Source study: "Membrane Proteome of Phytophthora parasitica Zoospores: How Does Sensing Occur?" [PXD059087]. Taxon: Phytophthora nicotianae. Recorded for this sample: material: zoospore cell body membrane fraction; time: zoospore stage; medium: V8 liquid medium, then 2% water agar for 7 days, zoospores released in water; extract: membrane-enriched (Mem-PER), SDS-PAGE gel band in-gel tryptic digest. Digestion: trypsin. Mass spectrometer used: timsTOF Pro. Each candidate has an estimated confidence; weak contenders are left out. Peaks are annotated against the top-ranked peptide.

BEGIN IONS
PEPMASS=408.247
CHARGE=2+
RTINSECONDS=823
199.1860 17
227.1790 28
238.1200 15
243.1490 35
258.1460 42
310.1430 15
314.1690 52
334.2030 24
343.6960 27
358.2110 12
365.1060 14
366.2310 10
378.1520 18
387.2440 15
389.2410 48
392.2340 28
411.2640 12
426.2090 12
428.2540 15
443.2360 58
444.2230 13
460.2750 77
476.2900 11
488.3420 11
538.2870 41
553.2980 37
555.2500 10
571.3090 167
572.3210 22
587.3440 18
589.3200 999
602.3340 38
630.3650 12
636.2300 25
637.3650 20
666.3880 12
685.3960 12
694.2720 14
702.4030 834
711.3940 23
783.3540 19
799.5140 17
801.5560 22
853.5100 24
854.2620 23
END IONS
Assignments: 389.2410 [y3], 460.2750 [y4], 589.3200 [y5], 702.4030 [y6], 227.1790 [b2], 258.1460 [y2-H2O], 571.3090 [y5-H2O], 314.1690 [IEA internal]
Interpretation: IIEAIEK
Confidence: fairly high
Runners-up: nothing close
Modifications: none; Elemental formula: C37H66N8O12; Backbone bonds with an ion: 4 of 6; Stretches of unproven order: I5-K7